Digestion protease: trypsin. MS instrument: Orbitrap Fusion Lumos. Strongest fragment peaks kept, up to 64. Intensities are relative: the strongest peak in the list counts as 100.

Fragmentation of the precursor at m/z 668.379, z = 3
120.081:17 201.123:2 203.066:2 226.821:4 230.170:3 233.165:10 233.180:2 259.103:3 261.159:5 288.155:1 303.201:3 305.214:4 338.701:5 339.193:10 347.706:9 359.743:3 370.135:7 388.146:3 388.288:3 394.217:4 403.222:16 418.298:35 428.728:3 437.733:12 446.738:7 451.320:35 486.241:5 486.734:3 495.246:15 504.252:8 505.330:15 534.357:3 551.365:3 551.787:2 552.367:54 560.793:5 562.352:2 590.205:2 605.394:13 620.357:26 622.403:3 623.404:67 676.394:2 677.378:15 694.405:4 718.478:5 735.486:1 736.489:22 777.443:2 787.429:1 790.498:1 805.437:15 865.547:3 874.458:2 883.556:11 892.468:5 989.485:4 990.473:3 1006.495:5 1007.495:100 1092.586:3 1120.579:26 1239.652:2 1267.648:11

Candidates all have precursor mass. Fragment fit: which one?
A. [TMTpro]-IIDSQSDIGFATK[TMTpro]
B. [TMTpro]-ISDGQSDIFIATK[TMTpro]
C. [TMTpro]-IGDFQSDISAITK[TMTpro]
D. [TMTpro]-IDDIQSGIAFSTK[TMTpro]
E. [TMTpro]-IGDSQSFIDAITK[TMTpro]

B, i.e. [TMTpro]-ISDGQSDIFIATK[TMTpro].

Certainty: 0.99
Ion assignments: imm(F) at 120.081; int SD at 203.066; int IF-CO at 233.165; int IF at 261.159; y3-H2O++ at 303.201; cleaved tag at 305.214; y4-H2O++ at 359.743; int SDGQ at 388.146; b1 at 418.298; y1 at 451.320; b2 at 505.330; y2-H2O at 534.357; y2 at 552.367; y3-H2O at 605.394; b3 at 620.357; y3 at 623.404; b4 at 677.378; y4-H2O at 718.478; y4 at 736.489; a5 at 777.443; b5-H2O at 787.429; b5 at 805.437; y5-H2O at 865.547; b6-H2O at 874.458; y5 at 883.556; b6 at 892.468; b7-H2O at 989.485; b7-NH3 at 990.473; b7 at 1007.495; a8 at 1092.586; b8 at 1120.579; a9 at 1239.652; b9 at 1267.648